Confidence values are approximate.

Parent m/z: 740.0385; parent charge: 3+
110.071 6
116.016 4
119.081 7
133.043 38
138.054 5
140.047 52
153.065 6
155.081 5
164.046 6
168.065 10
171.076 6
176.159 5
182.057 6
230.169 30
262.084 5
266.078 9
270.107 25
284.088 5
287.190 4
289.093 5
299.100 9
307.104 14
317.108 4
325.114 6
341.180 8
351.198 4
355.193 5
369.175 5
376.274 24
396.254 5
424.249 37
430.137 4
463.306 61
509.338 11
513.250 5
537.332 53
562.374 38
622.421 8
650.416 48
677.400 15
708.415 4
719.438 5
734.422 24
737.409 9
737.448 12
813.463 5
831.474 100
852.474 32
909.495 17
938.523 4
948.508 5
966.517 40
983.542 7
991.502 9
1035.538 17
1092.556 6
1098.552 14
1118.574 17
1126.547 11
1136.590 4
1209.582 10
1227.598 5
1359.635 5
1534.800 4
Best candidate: (tmt)-GHIISDGGC(cam)TC(cam)PGDVSK(tmt)
Probability correct: 99%
Other contenders: nothing close
Modified residues: a TMT 6/10/11-plex tag on the N-terminus, carbamidomethylation on C9, carbamidomethylation on C11 and a TMT 6/10/11-plex tag on K17
Calculated mass: 2217.0924 Da
Matched intensity: 75%
Bonds covered: 16 of 16
Protein's organism: Nematostella vectensis
Precursor neutral mass: 2217.094 Da
Peak labels:
110.071 6 imm. H
116.016 4 none
119.081 7 none
133.043 38 imm. C(cam)
138.054 5 none
140.047 52 none
153.065 6 none
155.081 5 internal PG
164.046 6 none
168.065 10 none
171.076 6 none
176.159 5 none
182.057 6 none
230.169 30 cleaved tag
262.084 5 internal C(cam)T
266.078 9 none
270.107 25 internal PGD
284.088 5 none
287.190 4 b1
289.093 5 none
299.100 9 none
307.104 14 none
317.108 4 internal SDGG
325.114 6 none
341.180 8 none
351.198 4 none
355.193 5 none
369.175 5 internal PGDV
376.274 24 y1
396.254 5 a2
424.249 37 b2
430.137 4 internal C(cam)PGD
463.306 61 y2
509.338 11 a3
513.250 5 none
537.332 53 b3
562.374 38 y3
622.421 8 a4
650.416 48 b4
677.400 15 y4
708.415 4 none
719.438 5 b5-H2O
734.422 24 y5
737.409 9 none
737.448 12 b5
813.463 5 y6-H2O
831.474 100 y6
852.474 32 b6
909.495 17 b7
938.523 4 a8
948.508 5 b8-H2O
966.517 40 b8
983.542 7 none
991.502 9 y7
1035.538 17 none
1092.556 6 y8
1098.552 14 a9
1118.574 17 none
1126.547 11 b9
1136.590 4 none
1209.582 10 b10-H2O
1227.598 5 b10
1359.635 5 none
1534.800 4 none

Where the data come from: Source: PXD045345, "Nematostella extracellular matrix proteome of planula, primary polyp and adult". The sample was prepared from Nematostella vectensis. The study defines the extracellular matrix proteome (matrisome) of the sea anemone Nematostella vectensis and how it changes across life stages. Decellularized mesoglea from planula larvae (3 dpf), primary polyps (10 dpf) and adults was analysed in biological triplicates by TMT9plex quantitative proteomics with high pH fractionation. The sample: material: decellularized mesoglea (extracellular matrix). Proteins were subjected to digestion with trypsin. The instrument in this experiment was Q Exactive.